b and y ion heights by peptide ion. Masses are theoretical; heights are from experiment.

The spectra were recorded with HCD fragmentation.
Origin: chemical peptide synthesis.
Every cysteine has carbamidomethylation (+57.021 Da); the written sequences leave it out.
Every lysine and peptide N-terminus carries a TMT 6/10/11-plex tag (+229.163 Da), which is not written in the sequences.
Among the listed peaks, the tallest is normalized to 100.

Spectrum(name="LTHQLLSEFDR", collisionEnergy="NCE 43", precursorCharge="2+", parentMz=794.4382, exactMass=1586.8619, ms2=[(175.12, 100, "y1"), (343.25, 63, "b1"), (581.36, 50, "b3"), (444.30, 39, "b2"), (709.42, 34, "b4"), (437.21, 30, "y3"), (411.76, 18, "b5 2+"), (879.46, 16, "y7"), (653.29, 14, "y5"), (766.37, 13, "y6"), (1007.52, 13, "y8"), (822.50, 12, "b5"), (1245.62, 12, "y10"), (1144.57, 10, "y9"), (566.26, 7, "y4"), (290.15, 6, "y2"), (1413.76, 6, "b10"), (935.59, 4, "b6")])

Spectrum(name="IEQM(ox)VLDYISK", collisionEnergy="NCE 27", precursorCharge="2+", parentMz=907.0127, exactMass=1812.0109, ms2=[(739.46, 100, "y4"), (343.25, 67, "b1"), (463.31, 67, "y2"), (472.30, 67, "b2"), (376.28, 33, "y1"), (1074.57, 33, "b7")])

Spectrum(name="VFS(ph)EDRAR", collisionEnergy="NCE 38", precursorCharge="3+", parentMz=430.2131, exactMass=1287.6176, ms2=[(259.15, 100, "y4 2+"), (201.63, 44, "y3 2+"), (329.24, 39, "b1"), (175.12, 23, "y1"), (246.16, 19, "y2"), (476.31, 11, "b2"), (402.26, 5, "y3")])

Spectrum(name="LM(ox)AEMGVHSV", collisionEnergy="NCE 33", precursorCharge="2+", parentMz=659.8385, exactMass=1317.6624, ms2=[(977.50, 100, "b7"), (342.18, 78, "y3"), (557.78, 58, "b8 2+"), (878.43, 56, "b6"), (601.30, 33, "b9 2+"), (690.37, 21, "b4"), (343.25, 11, "b1"), (821.41, 11, "b5"), (205.12, 6, "y2"), (629.31, 6, "y6"), (498.27, 5, "y5"), (441.25, 4, "y4"), (490.29, 4, "b2"), (561.33, 4, "b3")])

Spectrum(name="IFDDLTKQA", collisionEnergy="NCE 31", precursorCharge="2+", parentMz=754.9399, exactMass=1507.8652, ms2=[(710.42, 100, "b8 2+"), (720.38, 97, "b4"), (789.50, 79, "y5"), (605.35, 78, "b3"), (1166.63, 74, "y8"), (904.53, 66, "y6"), (343.25, 61, "b1"), (646.39, 57, "b7 2+"), (1019.56, 23, "y7"), (833.46, 20, "b5"), (490.32, 18, "b2"), (676.42, 18, "y4"), (575.37, 15, "y3"), (934.51, 15, "b6")])

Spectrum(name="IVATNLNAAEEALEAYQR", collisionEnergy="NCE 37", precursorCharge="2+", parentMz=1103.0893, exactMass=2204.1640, ms2=[(343.25, 100, "b1"), (442.32, 69, "b2"), (513.36, 43, "b3"), (537.28, 37, "y4"), (728.45, 29, "b5"), (175.12, 21, "y1"), (614.41, 21, "b4"), (850.44, 20, "y7"), (841.53, 16, "b6"), (955.58, 13, "b7"), (979.48, 12, "y8"), (1364.64, 11, "y12"), (1026.61, 10, "b8"), (1179.56, 10, "y10"), (1250.60, 9, "y11"), (466.24, 7, "y3"), (666.32, 7, "y5"), (1097.65, 7, "b9"), (1108.53, 6, "y9"), (1477.73, 6, "y13"), (1763.86, 6, "y16"), (303.18, 5, "y2"), (779.40, 5, "y6"), (1591.77, 5, "y14"), (1692.82, 5, "y15"), (1355.74, 4, "b11"), (1862.92, 4, "y17"), (1226.69, 3, "b10"), (1426.77, 2, "b12")])

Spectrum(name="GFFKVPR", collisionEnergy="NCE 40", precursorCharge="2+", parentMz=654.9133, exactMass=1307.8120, ms2=[(469.80, 100, "b4 2+"), (519.33, 82, "b5 2+"), (272.17, 74, "y2"), (175.12, 53, "y1"), (287.19, 44, "b1"), (434.26, 39, "b2"), (938.59, 37, "b4"), (581.33, 35, "b3"), (875.57, 17, "y5"), (1037.65, 16, "b5"), (728.50, 15, "y4"), (371.24, 14, "y3"), (1022.63, 12, "y6"), (438.29, 6, "y5 2+")])

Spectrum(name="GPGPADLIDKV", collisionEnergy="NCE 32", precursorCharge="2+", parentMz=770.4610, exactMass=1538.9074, ms2=[(475.34, 100, "y2"), (724.38, 58, "b6"), (1065.58, 51, "b9"), (816.54, 44, "y5"), (287.19, 38, "b1"), (711.92, 37, "b10 2+"), (627.37, 29, "y10 2+"), (590.37, 17, "y3"), (441.27, 15, "b3"), (1253.73, 13, "y10"), (703.46, 12, "y4"), (609.36, 8, "b5"), (837.47, 8, "b7"), (950.55, 8, "b8"), (1099.66, 8, "y8"), (931.57, 7, "y6"), (1156.68, 4, "y9"), (384.24, 3, "b2"), (550.33, 2, "y8 2+"), (1002.60, 2, "y7")])

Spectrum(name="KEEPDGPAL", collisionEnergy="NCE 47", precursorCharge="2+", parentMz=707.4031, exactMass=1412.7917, ms2=[(529.30, 100, "b5 2+"), (557.81, 31, "b6 2+"), (587.43, 21, "b1"), (716.47, 19, "b2"), (845.51, 16, "b3"), (1057.59, 14, "b5"), (300.19, 13, "y3"), (471.79, 13, "b4 2+"), (203.14, 7, "y2"), (606.34, 6, "b7 2+"), (1114.61, 6, "b6"), (357.21, 4, "y4"), (569.29, 4, "y6"), (132.10, 3, "y1")])

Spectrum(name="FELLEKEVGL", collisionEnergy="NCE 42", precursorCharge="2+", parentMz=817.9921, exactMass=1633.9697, ms2=[(506.28, 100, "b2"), (619.37, 66, "b3"), (377.24, 45, "b1"), (674.40, 37, "b7 2+"), (732.45, 36, "b4"), (861.49, 32, "b5"), (609.88, 20, "b6 2+"), (774.49, 19, "y5"), (903.53, 12, "y6"), (1016.62, 10, "y7"), (723.93, 7, "b8 2+"), (1129.70, 5, "y8"), (1258.75, 5, "y9"), (752.44, 4, "b9 2+"), (189.12, 3, "y2"), (132.10, 1, "y1")])